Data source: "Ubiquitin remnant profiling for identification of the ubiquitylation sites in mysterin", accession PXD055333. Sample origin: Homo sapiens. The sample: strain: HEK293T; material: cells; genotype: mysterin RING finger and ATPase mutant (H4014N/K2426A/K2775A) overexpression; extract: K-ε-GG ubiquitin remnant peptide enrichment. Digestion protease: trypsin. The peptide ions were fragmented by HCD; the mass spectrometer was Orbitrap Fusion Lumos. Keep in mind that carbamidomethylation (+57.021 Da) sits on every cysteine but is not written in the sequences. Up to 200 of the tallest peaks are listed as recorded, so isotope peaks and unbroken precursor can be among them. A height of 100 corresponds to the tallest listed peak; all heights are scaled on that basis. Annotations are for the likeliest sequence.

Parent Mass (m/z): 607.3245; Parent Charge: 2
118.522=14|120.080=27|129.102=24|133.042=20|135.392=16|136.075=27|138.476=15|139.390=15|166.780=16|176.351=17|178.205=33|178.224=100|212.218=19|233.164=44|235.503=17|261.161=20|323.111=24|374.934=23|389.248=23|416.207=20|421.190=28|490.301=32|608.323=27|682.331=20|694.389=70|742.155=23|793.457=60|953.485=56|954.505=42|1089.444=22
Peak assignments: 389.248 y2 +K[+114.0429]K; 490.301 y3 +T; 694.389 y5 +GF; 793.457 y6 +V; 953.485 y7 +C; 261.161 b2 +LF; 421.190 b3 +C; 129.102 y1-18; 233.164 a2; 120.080 immonium F; 133.042 immonium C(cam)
Putative peptide: LFCVGFTK[+114.0429]K
Posterior probability: 99%
Competing matches: -
Mods: a diglycine remnant of ubiquitin on K8
Elemental formula: C56H88N14O14S
Monoisotopic mass: 1212.6325 Da
Error: +1.6 ppm
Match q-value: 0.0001
Protein match: Small ribosomal subunit protein eS1 (RPS3A, P61247)
Neutral mass: 1212.634 Da
Order not shown by the fragments: L1-F2, G5-F6, K8-K9